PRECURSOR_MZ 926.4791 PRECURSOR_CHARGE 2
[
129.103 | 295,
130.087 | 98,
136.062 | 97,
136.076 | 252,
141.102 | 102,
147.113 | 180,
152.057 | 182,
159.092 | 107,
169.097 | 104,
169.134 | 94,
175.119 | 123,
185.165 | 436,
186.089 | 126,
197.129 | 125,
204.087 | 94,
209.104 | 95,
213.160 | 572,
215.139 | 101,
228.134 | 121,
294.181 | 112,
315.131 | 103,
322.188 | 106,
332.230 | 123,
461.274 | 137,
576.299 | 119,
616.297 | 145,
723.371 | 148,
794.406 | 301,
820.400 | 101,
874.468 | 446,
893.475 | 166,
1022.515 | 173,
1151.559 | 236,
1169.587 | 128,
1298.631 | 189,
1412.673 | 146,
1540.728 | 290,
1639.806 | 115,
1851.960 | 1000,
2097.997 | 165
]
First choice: VLVGANFEEVAFDEK(cam)K (prob. 85%)
Elemental formula: C84H130N20O27
Calculated monoisotopic mass: 1850.9414 Da
Mass error: +1.2 ppm
Cleavages seen: 13 of 15
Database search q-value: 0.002
Organism: Mus musculus
Order taken from the database: V1-L2, G4-A5
Explained peaks:
[
129.103 | 295 <y1-H2O>,
130.087 | 98 <y1-NH3>,
136.062 | 97 <none>,
136.076 | 252 <none>,
141.102 | 102 <none>,
147.113 | 180 <y1>,
152.057 | 182 <none>,
159.092 | 107 <none>,
169.097 | 104 <none>,
169.134 | 94 <none>,
175.119 | 123 <none>,
185.165 | 436 <a2>,
186.089 | 126 <AN internal>,
197.129 | 125 <none>,
204.087 | 94 <none>,
209.104 | 95 <none>,
213.160 | 572 <b2>,
215.139 | 101 <none>,
228.134 | 121 <VGA internal>,
294.181 | 112 <none>,
315.131 | 103 <none>,
322.188 | 106 <none>,
332.230 | 123 <y2>,
461.274 | 137 <y3>,
576.299 | 119 <y4>,
616.297 | 145 <none>,
723.371 | 148 <y5>,
794.406 | 301 <y6>,
820.400 | 101 <y14^2>,
874.468 | 446 <none>,
893.475 | 166 <y7>,
1022.515 | 173 <y8>,
1151.559 | 236 <y9>,
1169.587 | 128 <none>,
1298.631 | 189 <y10>,
1412.673 | 146 <y11>,
1540.728 | 290 <y13>,
1639.806 | 115 <y14>,
1851.960 | 1000 <prec>,
2097.997 | 165 <none>
]

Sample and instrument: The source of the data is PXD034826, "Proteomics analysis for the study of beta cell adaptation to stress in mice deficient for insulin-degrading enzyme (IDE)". In terms of species, the sample is from Mus musculus. Protease: trypsin. What were the spectra measured on? timsTOF. Where isotope peaks gave a fragment's charge, it was converted to its singly charged m/z.